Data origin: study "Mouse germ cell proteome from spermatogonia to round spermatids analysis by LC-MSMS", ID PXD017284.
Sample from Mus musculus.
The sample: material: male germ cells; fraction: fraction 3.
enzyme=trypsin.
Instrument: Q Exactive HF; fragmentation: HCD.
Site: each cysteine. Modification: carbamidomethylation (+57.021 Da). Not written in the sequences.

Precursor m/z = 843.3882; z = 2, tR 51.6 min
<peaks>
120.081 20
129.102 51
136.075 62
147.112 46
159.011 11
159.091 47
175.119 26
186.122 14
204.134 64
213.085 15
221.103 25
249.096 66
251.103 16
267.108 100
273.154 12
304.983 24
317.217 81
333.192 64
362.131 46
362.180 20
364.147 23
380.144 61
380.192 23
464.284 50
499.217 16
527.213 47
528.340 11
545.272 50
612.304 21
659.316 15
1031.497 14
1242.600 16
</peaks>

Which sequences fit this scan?
EHIM[Oxidation]QMLQNPDWK
ID confidence: fairly confident

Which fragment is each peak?
147.112: y1
333.192: y2
545.272: y4
659.316: y5
1031.497: y8
267.108: b2
380.192: b3
129.102: y1-H2O
1242.600: y10-CH4SO
249.096: b2-H2O
362.180: b3-H2O
159.091: imm W

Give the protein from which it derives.
Importin-5 (Ipo5, Q8BKC5), residues 361 to 373.

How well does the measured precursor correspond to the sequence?
m/z calculated: 843.3924. Resulting error: -4.9 ppm.